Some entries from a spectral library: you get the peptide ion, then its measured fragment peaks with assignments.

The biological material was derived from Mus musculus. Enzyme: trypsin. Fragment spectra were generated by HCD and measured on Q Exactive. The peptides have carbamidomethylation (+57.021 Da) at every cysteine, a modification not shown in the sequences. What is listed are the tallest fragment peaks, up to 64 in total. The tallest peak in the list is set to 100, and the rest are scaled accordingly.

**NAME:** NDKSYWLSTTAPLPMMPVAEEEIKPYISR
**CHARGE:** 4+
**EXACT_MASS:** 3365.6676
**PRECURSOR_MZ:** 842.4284
mass/charge	Relative intensity	assignment
130.065	19.5
136.076	10.8	immonium Y
153.103	23.4
159.092	38.5	immonium W
167.082	14.7
169.097	6.6	AP internal
169.133	9.1	PV-CO internal
170.092	6.5
175.119	8.9	y1
183.150	48.5	PL-CO internal
185.092	13.1
197.128	8.6	PV internal
201.106	38.5	PM-CO internal
201.123	8.4	LS internal
211.144	31.0	PL internal
229.101	75.4	PM internal
230.079	7.0	b2
254.115	35.1
256.129	8.9
262.151	12.0	y2
268.166	8.3	PVA internal
272.126	7.4
360.142	35.6	PMM internal
439.237	22.8	PLPM internal
445.207	8.5	b4
494.279	11.7	y8-H2O^2
497.734	7.8	b8^2
542.289	8.5
556.267	8.3	PMMPV internal
570.280	19.7	PLPMM internal
580.775	14.1
590.266	10.6	b5-H2O
608.267	11.9	b5
627.303	10.0	PMMPVA internal
635.353	69.1	y5
763.449	26.8	y6
765.921	24.2	y13^2
766.422	29.8	y13^2 iso1
794.345	30.1	b6
795.360	13.6
831.430	22.9	y14^2
831.944	6.6
876.536	15.6	y7
889.424	7.7	b7-H2O
896.950	8.8	y15^2
907.434	45.5	b7
945.483	47.2	y16^2
976.467	6.9	b8-H2O
994.474	8.1	b8
1005.582	15.7	y8
1014.421	7.3
1050.554	19.0	y18^2
1134.621	19.7	y9
1178.565	7.9	b10-H2O
1249.583	8.6	b11-H2O
1263.669	19.3	y10
1267.582	11.2	b11
1334.699	20.7	y11
1433.765	6.9	y12
1530.818	100.0	y13
1661.878	7.1	y14
1662.859	6.9
1663.862	7.7
1889.962	10.5	y16
Posterior probability: 0.99

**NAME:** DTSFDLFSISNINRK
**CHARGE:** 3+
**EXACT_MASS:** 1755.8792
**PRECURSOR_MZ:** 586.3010
mass/charge	Relative intensity	assignment
130.085	6.7	y1-NH3
136.075	9.2
144.065	100.0
147.112	8.2	y1
153.065	8.8
159.091	10.7
171.076	22.5
173.128	10.6
175.118	13.9
185.129	7.0
189.087	98.3	a2
199.071	46.6	b2-H2O
199.180	54.2
201.123	27.7
207.113	46.6
211.144	9.3
215.139	23.1
217.081	37.5	b2
227.175	44.4
229.118	15.0
229.154	11.4
233.164	10.9
235.107	28.6
240.097	7.6
243.133	13.7
258.108	9.1
263.102	15.6
268.092	15.7
286.103	25.5	b3-H2O
330.182	6.5
350.134	72.8	SFD internal
371.239	8.2
376.185	18.7	FDL internal
417.256	19.0	y3
435.224	8.1	FSIS internal
445.208	15.6
463.219	18.7	SFDL internal
530.341	7.2	y4
539.806	11.4	y9^2
571.358	16.1
603.323	10.4
630.383	7.1
644.382	19.4	y5
653.860	11.9	y11^2
684.448	13.3
685.449	13.7
714.393	10.6	y6-NH3
731.415	93.1	y6
760.428	13.3
770.913	7.9	y13^2
803.437	9.1
830.468	9.3
831.466	33.7
844.501	31.3	y7
914.509	10.6	y8-NH3
927.538	7.6
928.542	28.1
931.530	82.6	y8
943.543	12.7
944.548	50.0
1057.620	10.7
1078.599	45.9	y9
1191.687	8.9	y10
1306.717	8.4	y11
Posterior probability: 0.99

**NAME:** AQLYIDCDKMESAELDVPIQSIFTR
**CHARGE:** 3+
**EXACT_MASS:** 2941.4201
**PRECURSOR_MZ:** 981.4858
mass/charge	Relative intensity	assignment
136.076	3.8	immonium Y
138.055	1.6
166.050	2.4
175.119	2.8	y1
183.077	7.7	b2-NH3
183.149	7.0	PI-CO internal
197.130	1.6	VP internal
200.103	30.7	b2
201.088	2.4	AE internal
211.144	3.4	PI internal
249.161	4.1	LY-CO internal
276.166	2.2	y2
277.153	3.4	LY internal
288.120	2.3	ESA internal
313.187	20.7	b3
339.203	3.9	PIQ internal
340.149	2.7	ELD-H2O internal
358.163	1.6	ELD internal
423.235	5.5	y3
429.196	1.8	AELD internal
448.258	2.4	a4
476.251	8.6	b4
481.279	6.0	y8^2
516.232	1.8
519.192	1.6
536.320	1.9	y4
544.314	1.9
561.342	1.8	a5
589.337	4.4	b5
623.350	6.2	y5
734.393	1.7	y6-NH3
751.415	13.7	y6
864.495	4.7	y7
892.364	2.1
937.344	2.1
944.524	2.4	y8-NH3
961.387	1.8
961.548	100.0	y8
962.356	1.6
979.398	1.9
1039.453	2.1
1055.426	1.7
1060.619	12.9	y9
1066.372	2.9
1112.365	1.9
1151.499	1.9
1175.646	20.7	y10
1179.474	5.1
1239.573	1.7
1288.728	9.4	y11
1294.482	5.3
1367.599	5.1	b11
1407.581	5.2
1417.765	2.2	y12
1418.772	2.3	y12 iso1
1455.628	3.2
1525.705	1.8
1570.639	4.9
1575.841	2.0	y14
1683.718	3.5
1704.875	1.8	y15
1883.831	3.1
1978.580	1.8
1981.902	2.3	b17
Posterior probability: 0.99

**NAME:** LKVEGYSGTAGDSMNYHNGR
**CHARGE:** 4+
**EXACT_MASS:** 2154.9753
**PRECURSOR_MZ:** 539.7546
mass/charge	Relative intensity	assignment
130.086	8.4
131.081	7.5
136.076	100.0	immonium Y
141.066	9.4
143.082	9.6
143.118	9.3
145.097	15.6	TA-CO internal
147.113	11.3
157.134	16.6
169.061	8.4
173.092	10.2	TA internal
175.120	20.5	y1
184.108	7.2
185.129	18.0
186.087	7.7
187.108	6.9
192.052	10.5
193.098	22.6
201.124	26.5	VE-CO internal
212.104	7.8
228.098	10.6
229.119	14.9	VE internal
232.141	23.9	y2
242.187	20.2	b2
256.166	13.2
260.089	16.0	GDS internal
260.198	6.7
267.110	19.9
286.141	20.5	VEG internal
295.094	14.5
297.120	7.0
308.123	7.2	GYS internal
341.256	9.8	b3
346.184	62.0	y3
366.179	6.7
385.210	6.7
421.211	12.0
446.201	7.0	y7^2
483.244	78.6	y4
489.716	22.4	y8^2
547.231	9.6	y9^2
567.230	17.7	y10-NH3^2
575.742	28.6	y10^2
577.308	7.8
611.261	12.4	y11^2
646.308	51.4	y5
664.347	13.9
690.387	12.5	b6
724.806	10.2	y14-H2O^2
743.326	8.1	y6-NH3
760.351	61.5	y6
777.419	7.0	b7
778.430	7.9
793.398	8.2
813.523	20.2
820.433	7.8
834.429	10.0	b8
891.384	17.6	y7
893.460	10.9
917.478	12.5	b9-H2O
935.489	6.8	b9
942.568	10.4
978.421	20.6	y8
1150.479	18.8	y10
Posterior probability: 0.99